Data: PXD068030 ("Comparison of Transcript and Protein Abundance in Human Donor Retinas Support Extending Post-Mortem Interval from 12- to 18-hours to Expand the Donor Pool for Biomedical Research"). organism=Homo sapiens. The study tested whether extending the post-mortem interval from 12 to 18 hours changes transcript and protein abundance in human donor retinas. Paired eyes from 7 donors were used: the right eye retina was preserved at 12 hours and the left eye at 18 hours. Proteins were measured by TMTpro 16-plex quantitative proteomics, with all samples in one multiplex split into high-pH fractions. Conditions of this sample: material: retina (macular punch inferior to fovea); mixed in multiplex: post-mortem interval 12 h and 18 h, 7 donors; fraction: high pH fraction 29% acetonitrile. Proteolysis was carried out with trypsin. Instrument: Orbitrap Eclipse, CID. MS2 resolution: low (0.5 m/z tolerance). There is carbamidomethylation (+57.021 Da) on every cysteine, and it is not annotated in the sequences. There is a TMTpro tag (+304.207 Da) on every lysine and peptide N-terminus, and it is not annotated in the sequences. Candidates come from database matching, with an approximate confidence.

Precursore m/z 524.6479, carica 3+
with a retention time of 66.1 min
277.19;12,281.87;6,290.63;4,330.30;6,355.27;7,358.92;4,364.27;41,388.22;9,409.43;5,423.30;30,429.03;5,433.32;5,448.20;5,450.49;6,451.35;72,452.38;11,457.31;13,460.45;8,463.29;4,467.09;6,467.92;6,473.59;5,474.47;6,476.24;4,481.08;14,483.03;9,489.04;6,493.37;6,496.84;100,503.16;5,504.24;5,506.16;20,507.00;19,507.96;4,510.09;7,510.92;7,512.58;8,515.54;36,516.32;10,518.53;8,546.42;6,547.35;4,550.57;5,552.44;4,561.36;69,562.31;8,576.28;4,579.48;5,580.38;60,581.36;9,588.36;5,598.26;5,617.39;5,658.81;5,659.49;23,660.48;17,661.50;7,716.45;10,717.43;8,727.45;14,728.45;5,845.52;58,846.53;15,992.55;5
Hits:
1. QLLGEFEK, probability 99%
Modified residues: only the fixed ones
Molecular formula: C60[13C]14H120N12[15N]4O20
Intensity explained: 60%
Bond coverage: 6 of 7
Protein's organism: Homo sapiens
Measured neutral mass: 1570.922 Da
Residues whose order the peaks leave open: Q1-L2
Fragment assignments: y1 (451.35), y2 (580.38), y3 (727.45), y3^2 (364.27), y5^2 (457.31), b2 (546.42), b3 (659.49), b4 (716.45), b5 (845.52), b5^2 (423.30), b6 (992.55), b6^2 (496.84), b7^2 (561.36), y1 iso1 (452.38), y2 iso1 (581.36), y3 iso1 (728.45), b5 iso1 (846.53)